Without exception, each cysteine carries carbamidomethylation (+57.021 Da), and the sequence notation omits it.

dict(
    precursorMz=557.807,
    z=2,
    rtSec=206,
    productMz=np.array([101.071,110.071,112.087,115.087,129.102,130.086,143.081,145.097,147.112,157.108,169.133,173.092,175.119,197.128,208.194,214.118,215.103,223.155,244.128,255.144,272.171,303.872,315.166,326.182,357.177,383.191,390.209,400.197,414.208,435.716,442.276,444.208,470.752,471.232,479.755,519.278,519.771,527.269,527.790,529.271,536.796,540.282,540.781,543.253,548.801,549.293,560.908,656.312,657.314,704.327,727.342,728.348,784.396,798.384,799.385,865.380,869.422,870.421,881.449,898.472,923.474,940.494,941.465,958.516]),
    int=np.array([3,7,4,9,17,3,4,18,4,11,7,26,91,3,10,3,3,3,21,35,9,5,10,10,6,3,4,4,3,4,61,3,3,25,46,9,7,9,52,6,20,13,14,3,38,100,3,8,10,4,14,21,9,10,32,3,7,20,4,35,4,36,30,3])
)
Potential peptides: {"RQEELQRR": 0.80}
Annotated peaks:
  549.293 precursor-NH3++
  175.119 y1+
  479.755 y7++
  548.801 precursor-H2O++
  940.494 b7+
  157.108 y1-H2O+
  784.396 b6+
  112.087 immonium R-NH3
  923.474 b7-NH3+
  470.752 b7++
  414.208 b3+
  543.253 b4+
  958.516 y7+
  101.071 immonium Q

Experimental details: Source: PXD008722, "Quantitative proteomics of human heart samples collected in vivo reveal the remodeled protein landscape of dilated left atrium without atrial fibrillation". Sample species: Homo sapiens. The sample: material: right atrium biopsy; clinical group: mitral valve regurgitation; fraction: 2. The proteins had been digested by trypsin. Fragmentation was carried out by HCD, with Q Exactive as the instrument.